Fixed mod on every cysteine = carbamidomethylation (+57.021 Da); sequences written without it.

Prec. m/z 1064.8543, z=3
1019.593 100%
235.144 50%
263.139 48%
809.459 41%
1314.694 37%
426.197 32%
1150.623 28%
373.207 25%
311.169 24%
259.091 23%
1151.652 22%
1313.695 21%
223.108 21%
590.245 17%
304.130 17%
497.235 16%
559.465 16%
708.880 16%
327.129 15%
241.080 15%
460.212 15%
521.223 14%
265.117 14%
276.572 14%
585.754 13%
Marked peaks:
ion	m/z
y9	1019.593
a2	235.144
b2	263.139
y7	809.459
internal-DPNV	426.197
y10	1150.623
internal-PNV	311.169
internal-EE	259.091
y11	1313.695
internal-PNVDA	497.235
internal-DPN	327.129
internal-EE-H2O	241.080
internal-YEEV	521.223
Peptide call: VYASYEEVLDDPNVDAVYMPLPTSLHVR [60%]

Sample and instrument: The protein sample was treated with trypsin for digestion. Note that fragmentation was by HCD.